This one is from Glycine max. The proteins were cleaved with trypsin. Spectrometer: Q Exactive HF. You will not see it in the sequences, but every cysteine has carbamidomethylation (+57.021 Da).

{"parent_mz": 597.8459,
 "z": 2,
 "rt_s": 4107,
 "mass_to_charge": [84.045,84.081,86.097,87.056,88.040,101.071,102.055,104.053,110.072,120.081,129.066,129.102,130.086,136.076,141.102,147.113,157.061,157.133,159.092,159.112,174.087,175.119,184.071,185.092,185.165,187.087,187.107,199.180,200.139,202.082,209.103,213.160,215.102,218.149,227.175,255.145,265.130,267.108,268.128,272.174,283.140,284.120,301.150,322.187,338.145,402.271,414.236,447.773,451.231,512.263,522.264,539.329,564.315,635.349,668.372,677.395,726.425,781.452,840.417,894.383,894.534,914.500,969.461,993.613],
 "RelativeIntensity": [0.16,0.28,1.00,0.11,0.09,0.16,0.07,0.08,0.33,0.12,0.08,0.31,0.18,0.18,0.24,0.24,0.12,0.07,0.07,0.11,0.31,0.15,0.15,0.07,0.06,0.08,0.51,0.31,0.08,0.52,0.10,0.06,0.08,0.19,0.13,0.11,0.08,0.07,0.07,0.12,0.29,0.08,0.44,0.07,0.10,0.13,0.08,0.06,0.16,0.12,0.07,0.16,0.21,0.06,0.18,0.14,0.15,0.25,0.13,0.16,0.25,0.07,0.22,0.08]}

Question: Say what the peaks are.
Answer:
  147.113 y1 +K
  218.149 y2 +A
  402.271 y4 +AI
  539.329 y5 +H
  668.372 y6 +E
  781.452 y7 +L
  894.534 y8 +L
  447.773 y8++
  993.613 y9 +V
  202.082 b2 +NS
  301.150 b3 +V
  414.236 b4 +L
  129.102 y1-H2O
  130.086 y1-NH3
  200.139 y2-H2O
  184.071 b2-H2O
  283.140 b3-H2O
  87.056 a1
  174.087 a2
  159.112 int. SV-CO
  185.165 int. VL-CO
  187.107 int. SV
  199.180 int. LL-CO
  209.103 int. HA
  213.160 int. VL
  227.175 int. LL
  267.108 int. EH
  322.187 int. HAI
  338.145 int. EHA
  451.231 int. LEHA
  84.045 imm(E-H2O)
  84.081 imm(K-NH3)
  86.097 imm(L/I)
  102.055 imm(E)
  110.072 imm(H)

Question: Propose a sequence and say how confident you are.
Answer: NSVLLEHAIAK
Reliability: 99%
Other contenders: none

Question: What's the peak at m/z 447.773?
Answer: The signal at m/z 447.773 is annotated y8++: the last 8 residues (LLEHAIAK), charge 2+.

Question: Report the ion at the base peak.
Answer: m/z 86.097 is due to imm(L/I), that is, the immonium ion of leucine or isoleucine.

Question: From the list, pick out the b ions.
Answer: b2, b3 and b4.